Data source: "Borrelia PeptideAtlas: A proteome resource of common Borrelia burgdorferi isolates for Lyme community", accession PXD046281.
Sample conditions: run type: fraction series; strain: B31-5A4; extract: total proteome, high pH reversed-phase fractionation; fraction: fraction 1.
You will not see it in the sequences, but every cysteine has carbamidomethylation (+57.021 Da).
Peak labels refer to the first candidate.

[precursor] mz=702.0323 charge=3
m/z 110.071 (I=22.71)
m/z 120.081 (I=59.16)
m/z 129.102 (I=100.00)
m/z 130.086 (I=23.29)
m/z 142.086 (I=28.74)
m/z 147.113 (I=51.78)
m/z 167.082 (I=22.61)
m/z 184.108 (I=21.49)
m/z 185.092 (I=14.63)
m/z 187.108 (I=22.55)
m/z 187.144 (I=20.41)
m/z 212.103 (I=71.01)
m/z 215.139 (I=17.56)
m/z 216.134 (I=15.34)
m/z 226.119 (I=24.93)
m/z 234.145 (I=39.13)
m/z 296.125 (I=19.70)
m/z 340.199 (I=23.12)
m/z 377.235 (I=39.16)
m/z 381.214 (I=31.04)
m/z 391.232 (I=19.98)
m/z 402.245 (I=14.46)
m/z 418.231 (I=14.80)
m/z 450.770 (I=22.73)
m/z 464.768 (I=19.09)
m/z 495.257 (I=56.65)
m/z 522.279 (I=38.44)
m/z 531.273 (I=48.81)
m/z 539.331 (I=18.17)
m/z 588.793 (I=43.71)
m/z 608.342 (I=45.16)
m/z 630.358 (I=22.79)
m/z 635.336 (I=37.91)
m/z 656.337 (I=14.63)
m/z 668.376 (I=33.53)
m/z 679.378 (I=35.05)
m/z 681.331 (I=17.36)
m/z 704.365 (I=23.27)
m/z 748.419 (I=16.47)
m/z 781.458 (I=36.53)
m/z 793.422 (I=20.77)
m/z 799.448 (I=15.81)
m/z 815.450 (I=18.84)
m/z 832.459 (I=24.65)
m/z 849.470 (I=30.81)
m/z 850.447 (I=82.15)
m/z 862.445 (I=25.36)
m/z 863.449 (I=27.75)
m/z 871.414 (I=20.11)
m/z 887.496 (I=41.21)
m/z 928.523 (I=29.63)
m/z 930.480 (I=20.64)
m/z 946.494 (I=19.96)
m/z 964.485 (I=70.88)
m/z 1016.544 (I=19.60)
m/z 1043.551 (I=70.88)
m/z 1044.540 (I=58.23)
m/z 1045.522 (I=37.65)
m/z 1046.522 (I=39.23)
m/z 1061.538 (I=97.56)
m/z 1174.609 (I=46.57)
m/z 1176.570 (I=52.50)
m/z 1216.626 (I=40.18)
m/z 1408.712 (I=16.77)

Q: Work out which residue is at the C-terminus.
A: That is lysine (K).

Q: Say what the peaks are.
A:
- 120.08: imm F
- 129.10: y1-H2O
- 130.09: y1-NH3
- 147.11: y1
- 184.11: a2
- 212.10: b2
- 216.13: y2-H2O
- 234.15: y2
- 340.20: b3
- 381.21: y3
- 391.23: b7²⁺
- 464.77: b8²⁺
- 495.26: y4
- 522.28: b9²⁺
- 531.27: y10²⁺
- 539.33: b5
- 588.79: y11²⁺
- 608.34: y5
- 656.34: b12²⁺
- 668.38: b6
- 679.38: y6
- 704.37: b13-H2O²⁺
- 781.46: b7
- 793.42: y7
- 850.45: y8
- 862.45: b16²⁺
- 928.52: b8
- 964.49: y9
- 1043.55: b9
- 1044.54: b9 M+1
- 1061.54: y10
- 1176.57: y11

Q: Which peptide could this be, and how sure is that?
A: PNKKAEIFN(+0.98)PNGNALNFSK - 0.99

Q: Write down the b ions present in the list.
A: b2, b3, b5, b6, b7, b8, b9, b12 and b16.

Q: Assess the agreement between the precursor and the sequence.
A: The error is +0.1 ppm, given a calculated m/z of 702.0322.